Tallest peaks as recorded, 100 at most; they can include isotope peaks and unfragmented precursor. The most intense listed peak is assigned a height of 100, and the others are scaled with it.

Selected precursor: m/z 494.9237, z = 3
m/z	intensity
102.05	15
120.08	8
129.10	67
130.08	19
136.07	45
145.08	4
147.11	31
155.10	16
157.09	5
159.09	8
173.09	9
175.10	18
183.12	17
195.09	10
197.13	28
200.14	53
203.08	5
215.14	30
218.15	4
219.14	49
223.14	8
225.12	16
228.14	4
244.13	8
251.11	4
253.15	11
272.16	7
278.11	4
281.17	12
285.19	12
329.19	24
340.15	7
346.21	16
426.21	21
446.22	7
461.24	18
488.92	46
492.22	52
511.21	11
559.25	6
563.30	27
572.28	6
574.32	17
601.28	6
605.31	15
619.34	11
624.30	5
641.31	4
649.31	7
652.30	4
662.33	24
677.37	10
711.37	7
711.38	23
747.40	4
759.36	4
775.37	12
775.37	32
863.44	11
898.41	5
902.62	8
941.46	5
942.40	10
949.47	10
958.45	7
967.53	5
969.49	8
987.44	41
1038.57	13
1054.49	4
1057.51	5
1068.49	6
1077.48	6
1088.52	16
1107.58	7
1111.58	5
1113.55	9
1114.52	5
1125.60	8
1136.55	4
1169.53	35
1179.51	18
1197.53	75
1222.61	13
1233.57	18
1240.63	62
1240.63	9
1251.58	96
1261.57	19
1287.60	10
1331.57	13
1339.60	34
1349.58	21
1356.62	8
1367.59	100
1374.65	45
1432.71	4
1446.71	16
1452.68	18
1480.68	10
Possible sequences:
  ELDSAQKHIDAGAK (0.80)
  ELDSAQKHLDAGAK (0.20)
These differ only by I and L, which have the same mass.
Measured neutral mass: 1481.749 Da
Labelled peaks (best match): a1 (102.05), y2-H2O (200.14), a2 (215.14), y2 (218.15), b3-H2O (340.15), y4 (346.21), b8-H2O^2+ (446.22), y5 (461.24), precursor-H2O^3+ (488.92), y11^2+ (563.30), y6 (574.32), b12-H2O^2+ (624.30), y13^2+ (677.37), y7 (711.38), y9 (967.53), y10 (1038.57), y11 (1125.60), y12-H2O (1222.61), y12 (1240.63)

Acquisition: Proteins were subjected to digestion with trypsin.